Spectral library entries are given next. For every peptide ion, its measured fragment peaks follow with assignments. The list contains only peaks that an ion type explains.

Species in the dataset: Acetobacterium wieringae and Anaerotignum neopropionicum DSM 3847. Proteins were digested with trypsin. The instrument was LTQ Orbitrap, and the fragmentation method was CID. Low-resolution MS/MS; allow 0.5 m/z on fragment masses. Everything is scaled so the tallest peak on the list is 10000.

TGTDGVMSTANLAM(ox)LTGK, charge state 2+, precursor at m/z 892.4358
1580.44 : 2913 "b16"
1562.57 : 1965 "b16-H2O"
1409.70 : 2563 "y14"
1253.64 : 10000 "y12"
1235.53 : 669 "y12-H2O"
1122.53 : 8433 "y11"
1035.18 : 4009 "b11 or y10"
934.41 : 4058 "y9"
884.19 : 1350 "precursor-NH3²⁺"
883.49 : 2422 "precursor-H2O²⁺"
863.44 : 4795 "y8"
850.15 : 1214 "b9"
832.41 : 1296 "b9-H2O"
813.46 : 1696 "y16²⁺"
749.50 : 1027 "y7"
662.12 : 1543 "b7"
644.23 : 3660 "b7-H2O"
636.37 : 1241 "y6"
618.32 : 830 "y6-H2O or y12-H2O²⁺"
565.27 : 1450 "y5"
531.36 : 886 "b6"
513.15 : 2188 "b6-H2O"
432.09 : 766 "b5"
414.20 : 999 "b5-H2O"
305.28 : 1504 "y3"
Confidence in the match: almost certain

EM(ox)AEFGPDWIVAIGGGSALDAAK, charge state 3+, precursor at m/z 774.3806
1362.34 : 2034 "b12"
1291.37 : 1361 "b11"
1192.21 : 1742 "b10"
1088.00 : 7402 "b22²⁺"
1079.16 : 2410 "b22-H2O²⁺ or b9"
1052.55 : 2086 "b21²⁺"
1030.33 : 717 "y12"
959.46 : 7651 "y11 or b19²⁺"
950.34 : 610 "b19-H2O²⁺"
923.10 : 1071 "y19²⁺"
914.04 : 743 "y19-H2O²⁺"
902.74 : 1305 "b18²⁺"
867.34 : 3833 "b17²⁺"
849.36 : 1667 "y18²⁺"
847.45 : 898 "y10 isotope"
846.33 : 8125 "y10"
840.58 : 1471 "y18-H2O²⁺"
828.37 : 755 "y10-H2O"
823.75 : 2703 "b16²⁺"
795.34 : 1537 "b15²⁺"
789.38 : 4143 "y9"
738.34 : 10000 "b13²⁺"
732.39 : 3997 "y8"
729.31 : 1537 "b13-H2O²⁺"
681.90 : 7178 "b12²⁺"
681.27 : 498 "b6"
675.38 : 2644 "y7"
672.86 : 632 "b12-H2O²⁺"
657.42 : 529 "y7-H2O"
646.28 : 3208 "b11²⁺"
624.24 : 679 "b5"
606.23 : 1759 "b5-H2O"
596.71 : 656 "b10²⁺"
588.27 : 2477 "y6"
517.38 : 1731 "y5"
477.21 : 667 "b4"
459.15 : 1249 "b4-H2O"
404.34 : 2637 "y4"
330.12 : 881 "b3-H2O"
289.24 : 545 "y3"
Confidence in the match: almost certain

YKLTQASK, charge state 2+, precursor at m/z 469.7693
705.44 : 229 "b6"
648.33 : 707 "y6 isotope"
647.28 : 10000 "y6"
629.42 : 712 "y6-H2O"
534.41 : 2571 "y5"
460.89 : 2344 "precursor-H2O²⁺"
433.42 : 271 "y4"
405.30 : 854 "b3"
388.34 : 1252 "b3-NH3 or y7²⁺"
387.40 : 363 "b3-H2O"
305.28 : 235 "y3"
292.14 : 1539 "b2"
275.13 : 405 "b2-NH3"
Confidence in the match: almost certain

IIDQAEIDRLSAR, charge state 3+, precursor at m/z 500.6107
693.96 : 929 "y12²⁺"
637.40 : 10000 "y11²⁺"
480.46 : 661 "y8²⁺"
316.12 : 346 "y3-NH3"
227.06 : 440 "b2"
199.19 : 345 "a2"
Confidence in the match: almost certain